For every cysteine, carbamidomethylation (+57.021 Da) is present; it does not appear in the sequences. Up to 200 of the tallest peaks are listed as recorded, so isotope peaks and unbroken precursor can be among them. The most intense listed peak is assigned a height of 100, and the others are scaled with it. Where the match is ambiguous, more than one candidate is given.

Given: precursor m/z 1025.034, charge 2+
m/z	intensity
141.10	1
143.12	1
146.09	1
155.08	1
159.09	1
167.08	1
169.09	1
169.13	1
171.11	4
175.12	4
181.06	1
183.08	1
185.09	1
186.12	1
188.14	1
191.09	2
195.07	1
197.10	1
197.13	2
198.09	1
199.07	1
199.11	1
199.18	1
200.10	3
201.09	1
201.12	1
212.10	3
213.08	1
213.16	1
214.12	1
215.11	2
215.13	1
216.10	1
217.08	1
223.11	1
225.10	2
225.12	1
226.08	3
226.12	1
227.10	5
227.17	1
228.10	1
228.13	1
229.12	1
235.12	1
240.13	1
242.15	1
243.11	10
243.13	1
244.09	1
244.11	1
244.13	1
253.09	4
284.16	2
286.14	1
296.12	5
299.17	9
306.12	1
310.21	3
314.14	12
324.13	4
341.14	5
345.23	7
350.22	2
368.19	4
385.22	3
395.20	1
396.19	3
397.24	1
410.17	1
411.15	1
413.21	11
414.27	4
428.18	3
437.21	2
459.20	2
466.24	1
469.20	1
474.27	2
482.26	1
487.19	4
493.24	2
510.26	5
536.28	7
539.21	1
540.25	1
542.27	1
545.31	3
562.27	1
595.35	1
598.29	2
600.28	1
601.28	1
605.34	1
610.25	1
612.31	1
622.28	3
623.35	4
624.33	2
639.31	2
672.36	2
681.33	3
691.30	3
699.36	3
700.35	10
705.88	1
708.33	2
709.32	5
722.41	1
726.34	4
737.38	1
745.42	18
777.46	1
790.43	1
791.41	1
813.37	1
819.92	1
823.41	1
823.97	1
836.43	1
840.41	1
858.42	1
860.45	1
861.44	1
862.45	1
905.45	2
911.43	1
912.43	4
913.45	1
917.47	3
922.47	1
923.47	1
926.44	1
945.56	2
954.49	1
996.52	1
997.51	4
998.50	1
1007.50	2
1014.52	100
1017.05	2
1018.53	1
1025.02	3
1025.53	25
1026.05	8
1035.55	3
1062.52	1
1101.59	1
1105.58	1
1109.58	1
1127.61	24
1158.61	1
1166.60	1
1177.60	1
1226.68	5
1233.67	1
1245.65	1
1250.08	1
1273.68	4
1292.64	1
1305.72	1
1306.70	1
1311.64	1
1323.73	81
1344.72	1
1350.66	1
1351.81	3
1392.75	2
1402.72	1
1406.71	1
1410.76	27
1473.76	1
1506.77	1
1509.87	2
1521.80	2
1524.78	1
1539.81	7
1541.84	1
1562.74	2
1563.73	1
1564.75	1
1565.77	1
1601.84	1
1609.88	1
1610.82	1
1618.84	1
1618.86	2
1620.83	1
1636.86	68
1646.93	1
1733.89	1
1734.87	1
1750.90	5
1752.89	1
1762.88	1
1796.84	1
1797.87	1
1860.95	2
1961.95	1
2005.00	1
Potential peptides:
1. VAQNPESPVLPGDSLAEGLR | high
Mods: none
Calculated monoisotopic mass: 2048.0538 Da
Intensity explained: 70%
Bonds covered: 16 of 19
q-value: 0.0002
From protein: Terpene synthase (SRIMR7_04990, A0ABY3YU02)
Location: 108-127
Protein's organism: Streptomyces rimosus
Observed mass: 2048.053 Da
Order not fixed by the main ion series: V1-A2, S14-L15, G18-L19
Fragment assignments: 143.12 [a2] | 155.08 [internal PG] | 171.11 [b2] | 175.12 [y1] | 183.08 [internal AE-H2O] | 197.13 [internal PV] | 200.10 [internal AQ] | 201.09 [internal AE] | 201.12 [internal SL] | 212.10 [internal NP] | 213.16 [internal VL] | 215.11 [internal QN-CO] | 227.10 [internal PE] | 243.11 [internal QN] | 284.16 [internal SPV] | 299.17 [b3] | 310.21 [internal PVL] | 314.14 [internal PES] | 341.14 [internal NPE] | 345.23 [y3] | 385.22 [a4] | 396.19 [b4-NH3] | 397.24 [internal SPVL] | 413.21 [b4] | 428.18 [internal NPES] | 474.27 [y4] | 493.24 [b5-NH3] | 510.26 [internal PESPV] | 545.31 [y5] | 622.28 [b6-NH3] | 639.31 [b6] | 705.88 [y14++] | 708.33 [b7-H2O] | 709.32 [b7-NH3] | 726.34 [b7] | 745.42 [y7] | 860.45 [y8] | 905.45 [b9-NH3] | 917.47 [y9] | 922.47 [b9] | 923.47 [b9 iso1] | 996.52 [y10-H2O] | 1014.52 [y10] | 1018.53 [b10-NH3] | 1035.55 [b10] | 1127.61 [y11] | 1226.68 [y12] | 1305.72 [y13-H2O] | 1306.70 [y13-NH3] | 1323.73 [y13] | 1392.75 [y14-H2O] | 1410.76 [y14] | 1521.80 [y15-H2O] | 1539.81 [y15] | 1618.84 [y16-H2O] | 1636.86 [y16] | 1733.89 [y17-NH3] | 1750.90 [y17] | 1860.95 [y18-H2O]

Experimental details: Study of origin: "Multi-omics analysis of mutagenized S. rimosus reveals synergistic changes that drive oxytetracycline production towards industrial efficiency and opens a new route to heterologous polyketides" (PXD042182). Sample from Streptomyces rimosus subsp. rimosus. Sample details: material: cells. Peptides were produced with trypsin as the protease. Spectra were acquired on Q Exactive HF. Fragment m/z values are singly charged equivalents where a charge could be assigned, and as recorded otherwise.